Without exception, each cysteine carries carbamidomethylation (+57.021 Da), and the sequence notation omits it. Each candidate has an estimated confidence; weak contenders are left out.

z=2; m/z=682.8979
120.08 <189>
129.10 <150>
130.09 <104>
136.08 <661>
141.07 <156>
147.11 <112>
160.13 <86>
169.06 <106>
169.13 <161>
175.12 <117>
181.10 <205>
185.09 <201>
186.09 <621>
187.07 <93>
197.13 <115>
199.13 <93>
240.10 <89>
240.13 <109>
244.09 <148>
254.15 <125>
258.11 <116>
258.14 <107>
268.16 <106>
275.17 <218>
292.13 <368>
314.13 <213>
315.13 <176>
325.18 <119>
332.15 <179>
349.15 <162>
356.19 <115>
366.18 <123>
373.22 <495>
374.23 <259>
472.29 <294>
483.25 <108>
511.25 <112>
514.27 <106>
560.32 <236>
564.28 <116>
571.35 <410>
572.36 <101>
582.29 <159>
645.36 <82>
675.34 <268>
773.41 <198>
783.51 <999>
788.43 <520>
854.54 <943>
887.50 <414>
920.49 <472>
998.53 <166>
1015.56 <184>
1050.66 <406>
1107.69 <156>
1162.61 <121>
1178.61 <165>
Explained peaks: y1 175.12 | y3 373.22 | y4 472.29 | y5 571.35 | y7 783.51 | y8 854.54 | y10 1050.66 | y11 1107.69 | b3 258.11 | b4 315.13 | b6 511.25 | b7 582.29 | y3-17 356.19 | b3-18 240.10 | b7-18 564.28 | int. GEG 244.09 | int. GPV 254.15 | int. PVA 268.16
Best hit: AGEGPVAVIVVPTR
Confidence: 99%
Chemical formula: C61H105N17O18
Calculated monoisotopic mass: 1363.7823 Da
Error: -0.8 ppm
Matched intensity: 39%
Cleavages seen: 8 of 13
Protein: RNA helicase (C46F11.4, Q93382)
Protein positions: 335-348
Taxon: Caenorhabditis elegans
Precursor neutral mass: 1363.781 Da

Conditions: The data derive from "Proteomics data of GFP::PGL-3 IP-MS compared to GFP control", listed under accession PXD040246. The sample derives from Caenorhabditis elegans. Recorded for this sample: material: embryos; treatment: heat stress (26 °C); extract: GFP-Trap immunoprecipitation. The peptides come from proteins digested with trypsin. Instrument and fragmentation method: Orbitrap Exploris 480, HCD.